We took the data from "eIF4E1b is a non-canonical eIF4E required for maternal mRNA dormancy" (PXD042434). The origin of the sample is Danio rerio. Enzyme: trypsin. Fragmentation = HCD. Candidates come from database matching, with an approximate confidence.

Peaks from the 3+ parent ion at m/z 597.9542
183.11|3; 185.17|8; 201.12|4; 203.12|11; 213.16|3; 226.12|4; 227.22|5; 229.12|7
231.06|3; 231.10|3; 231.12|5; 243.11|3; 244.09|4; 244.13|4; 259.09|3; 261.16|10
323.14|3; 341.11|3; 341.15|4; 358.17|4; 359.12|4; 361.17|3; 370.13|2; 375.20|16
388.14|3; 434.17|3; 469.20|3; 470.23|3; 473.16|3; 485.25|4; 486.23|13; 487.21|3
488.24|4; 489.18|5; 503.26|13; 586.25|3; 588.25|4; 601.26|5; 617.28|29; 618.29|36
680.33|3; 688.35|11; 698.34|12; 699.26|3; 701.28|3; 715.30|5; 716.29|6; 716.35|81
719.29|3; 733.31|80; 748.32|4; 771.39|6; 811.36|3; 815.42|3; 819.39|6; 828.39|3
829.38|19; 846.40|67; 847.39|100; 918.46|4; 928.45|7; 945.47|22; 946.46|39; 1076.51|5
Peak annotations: 261.16 [y2]; 375.20 [y3]; 503.26 [y4]; 618.29 [y5]; 733.31 [y6]; 846.40 [y7]; 945.47 [y8]; 1076.51 [y9]; 488.24 [b4]; 617.28 [b5]; 716.35 [b6]; 847.39 [b7]; 946.46 [b8]; 244.13 [y2-NH3]; 358.17 [y3-NH3]; 485.25 [y4-H2O]; 486.23 [y4-NH3]; 601.26 [y5-NH3]; 715.30 [y6-H2O]; 716.29 [y6-NH3]; 828.39 [y7-H2O]; 470.23 [b4-H2O]; 698.34 [b6-H2O]; 829.38 [b7-H2O]; 928.45 [b8-H2O]; 688.35 [a6]; 819.39 [a7]; 918.46 [a8]; 185.17 [internal VL-CO]; 201.12 [internal EV-CO]; 203.12 [internal VM-CO]; 213.16 [internal VL]; 229.12 [internal EV]; 231.06 [internal DD]; 231.10 [internal TE]; 231.12 [internal VM]; 243.11 [internal QN]; 244.09 [internal DQ]; 259.09 [internal EE]; 359.12 [internal DDQ]; 370.13 [internal EEE-H2O]; 388.14 [internal EEE]; 473.16 [internal DDQN]; 487.21 [internal EEEV]; 489.18 [internal TEEE]
Interpretation: KTEEEVMVLDDQNNK
Est. probability: 0.99
Next best: -
Modified residues: none | Monoisotopic mass: 1790.8356 Da | Mass error: +2.9 ppm | Bond coverage: 10 of 14 | From protein: Myosin-9 isoform X1 (myh9b, A0AC58J082) | Protein positions: 978-992 | Organism: Danio rerio | Precursor neutral mass: 1790.841 Da